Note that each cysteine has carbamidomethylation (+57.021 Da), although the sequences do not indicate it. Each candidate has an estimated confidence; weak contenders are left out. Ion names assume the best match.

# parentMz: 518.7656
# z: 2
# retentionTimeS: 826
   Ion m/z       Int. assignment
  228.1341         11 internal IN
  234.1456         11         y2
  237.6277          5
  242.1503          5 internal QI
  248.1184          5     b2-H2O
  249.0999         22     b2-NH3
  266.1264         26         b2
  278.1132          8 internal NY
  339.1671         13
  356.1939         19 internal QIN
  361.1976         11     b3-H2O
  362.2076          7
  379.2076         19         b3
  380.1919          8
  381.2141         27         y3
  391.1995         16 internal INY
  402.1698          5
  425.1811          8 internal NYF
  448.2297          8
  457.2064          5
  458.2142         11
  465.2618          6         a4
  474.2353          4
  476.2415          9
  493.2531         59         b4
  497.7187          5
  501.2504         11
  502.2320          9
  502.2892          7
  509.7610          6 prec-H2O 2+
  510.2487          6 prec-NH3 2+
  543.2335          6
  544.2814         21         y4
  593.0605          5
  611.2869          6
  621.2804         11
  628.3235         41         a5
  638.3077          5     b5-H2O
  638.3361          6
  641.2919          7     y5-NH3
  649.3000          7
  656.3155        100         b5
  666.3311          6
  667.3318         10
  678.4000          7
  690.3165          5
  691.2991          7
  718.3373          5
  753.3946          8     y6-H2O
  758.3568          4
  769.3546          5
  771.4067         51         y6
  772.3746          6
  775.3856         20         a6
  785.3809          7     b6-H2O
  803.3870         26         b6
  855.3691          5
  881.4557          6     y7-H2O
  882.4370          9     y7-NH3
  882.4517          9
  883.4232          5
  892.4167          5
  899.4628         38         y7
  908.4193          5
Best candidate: HQINYFSK
Probability correct: 0.99
PTMs: none; Error: +2.8 ppm; Matched intensity: 72%; Backbone bonds with an ion: 6 of 7; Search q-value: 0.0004; Precursor neutral mass: 1035.517 Da; Order not fixed by the main ion series: S7-K8

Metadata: This one is from Adineta vaga. Experimental condition: material: whole animal soluble protein extract. Peptides were generated by digestion with trypsin. MS instrument: timsTOF Pro.